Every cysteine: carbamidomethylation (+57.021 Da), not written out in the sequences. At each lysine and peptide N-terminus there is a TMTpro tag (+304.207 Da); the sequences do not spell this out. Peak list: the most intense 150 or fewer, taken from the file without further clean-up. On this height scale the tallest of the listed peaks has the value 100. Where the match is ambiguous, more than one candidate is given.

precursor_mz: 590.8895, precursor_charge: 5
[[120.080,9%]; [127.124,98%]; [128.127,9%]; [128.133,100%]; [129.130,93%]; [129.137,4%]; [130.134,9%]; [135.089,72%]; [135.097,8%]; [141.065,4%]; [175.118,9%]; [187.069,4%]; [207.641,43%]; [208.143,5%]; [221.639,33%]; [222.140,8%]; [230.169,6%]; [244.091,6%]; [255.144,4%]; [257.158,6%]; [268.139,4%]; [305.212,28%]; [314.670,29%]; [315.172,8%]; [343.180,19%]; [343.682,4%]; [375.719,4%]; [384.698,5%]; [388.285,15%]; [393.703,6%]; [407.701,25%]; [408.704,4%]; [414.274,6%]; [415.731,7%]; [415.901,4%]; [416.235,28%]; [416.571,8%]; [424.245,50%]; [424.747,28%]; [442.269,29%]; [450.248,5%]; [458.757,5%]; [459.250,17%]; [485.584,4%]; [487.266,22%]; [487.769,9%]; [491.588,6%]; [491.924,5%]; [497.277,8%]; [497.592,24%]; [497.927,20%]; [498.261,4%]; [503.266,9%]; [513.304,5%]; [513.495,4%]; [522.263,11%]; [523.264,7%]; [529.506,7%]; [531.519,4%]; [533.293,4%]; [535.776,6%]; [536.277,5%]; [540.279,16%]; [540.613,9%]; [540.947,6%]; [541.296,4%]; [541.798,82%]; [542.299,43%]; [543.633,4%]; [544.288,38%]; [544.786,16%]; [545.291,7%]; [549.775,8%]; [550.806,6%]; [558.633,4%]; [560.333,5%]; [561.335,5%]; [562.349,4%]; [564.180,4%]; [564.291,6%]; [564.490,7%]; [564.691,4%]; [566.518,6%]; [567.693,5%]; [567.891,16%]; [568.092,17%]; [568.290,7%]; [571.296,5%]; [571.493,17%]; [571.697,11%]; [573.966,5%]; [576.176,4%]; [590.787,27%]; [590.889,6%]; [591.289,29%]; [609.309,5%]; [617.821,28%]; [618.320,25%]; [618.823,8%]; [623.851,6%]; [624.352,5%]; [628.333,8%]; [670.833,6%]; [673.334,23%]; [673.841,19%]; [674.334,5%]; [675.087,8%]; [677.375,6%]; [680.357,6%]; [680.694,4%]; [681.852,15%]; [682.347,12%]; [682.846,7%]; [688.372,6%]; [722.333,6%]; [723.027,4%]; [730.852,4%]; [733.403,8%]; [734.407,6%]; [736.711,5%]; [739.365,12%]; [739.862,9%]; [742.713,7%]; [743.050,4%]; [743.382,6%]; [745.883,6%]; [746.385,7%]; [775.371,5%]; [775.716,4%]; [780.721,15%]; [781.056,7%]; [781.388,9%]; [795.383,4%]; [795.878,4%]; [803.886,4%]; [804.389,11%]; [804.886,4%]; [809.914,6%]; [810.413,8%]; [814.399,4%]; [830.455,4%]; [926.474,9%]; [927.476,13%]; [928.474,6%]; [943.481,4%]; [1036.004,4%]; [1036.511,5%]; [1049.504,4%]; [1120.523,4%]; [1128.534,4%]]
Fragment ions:
* 120.08 = immonium F
* 127.12 = reporter
* 128.13 = reporter
* 128.13 = reporter
* 129.13 = reporter
* 129.14 = reporter
* 130.13 = reporter
* 175.12 = y_1
* 187.07 = AD internal
* 221.64 = b_1 2+
* 222.14 = b_1 2+ iso1
* 244.09 = DQ internal
* 255.14 = y_2-NH3
* 257.16 = b_2 2+
* 305.21 = whole tag
* 314.67 = b_3 2+
* 315.17 = b_3 2+ iso1
* 343.18 = b_4 2+
* 343.68 = b_4 2+ iso1
* 375.72 = y_6 2+
* 407.70 = b_5 2+
* 414.27 = a_1
* 415.73 = y_7-NH3 2+
* 416.24 = b_6 3+
* 416.57 = b_6 3+ iso1
* 424.25 = y_7 2+
* 424.75 = y_7 2+ iso1
* 442.27 = b_1
* 458.76 = y_8-H3PO4 2+
* 459.25 = b_7 3+
* 487.27 = y_9-H3PO4 2+
* 487.77 = y_9-H3PO4 2+ iso1
* 497.28 = y_4
* 497.59 = b_8 3+
* 497.93 = b_8 3+ iso1
* 498.26 = b_8 3+ iso2
* 513.30 = b_2
* 540.28 = b_9 3+
* 540.61 = b_9 3+ iso1
* 540.95 = b_9 3+ iso2
* 544.29 = y_10-H3PO4 2+
* 544.79 = y_10-H3PO4 2+ iso1
* 545.29 = y_10-H3PO4 2+ iso2
* 562.35 = EK internal
* 571.30 = prec-H3PO4 5+
* 590.89 = prec 5+
* 617.82 = y_11-H3PO4 2+
* 618.32 = y_11-H3PO4 2+ iso1
* 618.82 = y_11-H3PO4 2+ iso2
* 623.85 = b_6 2+
* 624.35 = b_6 2+ iso1
* 628.33 = b_3
* 677.38 = KED internal
* 681.85 = y_12-H3PO4 2+
* 688.37 = b_7 2+
* 733.40 = y_6-NH3
* 734.41 = y_6-NH3 iso1
* 739.37 = y_13-H3PO4 2+
* 739.86 = y_13-H3PO4 2+ iso1
* 745.88 = b_8 2+
* 746.39 = b_8 2+ iso1
* 803.89 = y_14-H3PO4 2+
* 809.91 = b_9 2+
* 810.41 = b_9 2+ iso1
* 814.40 = b_5
* 830.46 = y_7-NH3
Best match: HADGEKEDQFNGS[Phospho]PPRPQPR
Conf.: 99%
Molecular formula: C111[13C]14H195N34[15N]4O42P | Monoisotopic mass: 2949.4380 Da | Error: -9.1 ppm | Intensity explained: 57% | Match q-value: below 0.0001 | Measured neutral mass: 2949.411 Da

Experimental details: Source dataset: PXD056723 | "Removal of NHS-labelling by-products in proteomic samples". Species in the dataset: Homo sapiens and Bos taurus. The study develops a post-labelling treatment to reverse over-labelling of serine, threonine and tyrosine residues by NHS-ester isobaric (TMT) reagents, aiming to improve identification and quantitation. A BSA/casein digest was treated with methanol, ammonium hydroxide, hydroxylamine or methylamine, and TMTpro-labelled Expi293 human cell peptides were quenched with Tris, hydroxylamine or methylamine, then pooled and phospho-enriched to test compatibility with phosphopeptides. Experimental condition: strain: Expi293; material: cell line tryptic peptides; treatment: pooled quench conditions; extract: phosphopeptide enriched (Zr IMAC); pooled channels: Tris, hydroxylamine, methylamine quench. Digestion protease: trypsin. Mass spectrometer: Orbitrap Ascend. Fragmentation method: HCD.